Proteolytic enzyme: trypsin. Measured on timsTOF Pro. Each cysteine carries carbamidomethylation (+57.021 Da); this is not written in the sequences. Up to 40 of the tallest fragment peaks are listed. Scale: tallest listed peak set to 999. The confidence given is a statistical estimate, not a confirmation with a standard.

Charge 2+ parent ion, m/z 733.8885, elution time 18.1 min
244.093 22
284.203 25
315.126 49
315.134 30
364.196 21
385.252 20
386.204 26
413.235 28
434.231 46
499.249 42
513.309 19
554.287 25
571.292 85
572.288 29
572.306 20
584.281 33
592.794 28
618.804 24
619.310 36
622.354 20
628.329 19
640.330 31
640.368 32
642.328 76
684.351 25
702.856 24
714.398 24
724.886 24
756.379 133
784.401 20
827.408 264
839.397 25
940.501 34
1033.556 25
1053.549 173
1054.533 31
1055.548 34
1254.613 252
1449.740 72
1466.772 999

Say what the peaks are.
- y4, 434.231
- y5, 571.292
- y6, 642.328
- y7, 756.379
- y8, 827.408
- y9, 940.501
- y10, 1054.533
- y12, 1254.613
- y13^2+, 684.351
- b4, 413.235
- b6, 640.368
- b10, 1033.556
- y12-H2O^2+, 618.804
- y12-NH3^2+, 619.310
- b6-H2O, 622.354
- p-H2O^2+, 724.886
- p, 1466.772
- internal AEN, 315.126

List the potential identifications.
VIAENIANAHSTAR
ID confidence: confident, 99%

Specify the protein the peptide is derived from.
Flagellar basal-body rod protein FlgC (flgC, A0A0H3C743), residues 28 to 41.

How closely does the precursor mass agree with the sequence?
A theoretical m/z of 733.8891 puts the error at -0.9 ppm.

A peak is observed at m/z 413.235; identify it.
Ion b4 is the peak at m/z 413.235: the first 4 residues (VIAE), charge 1+.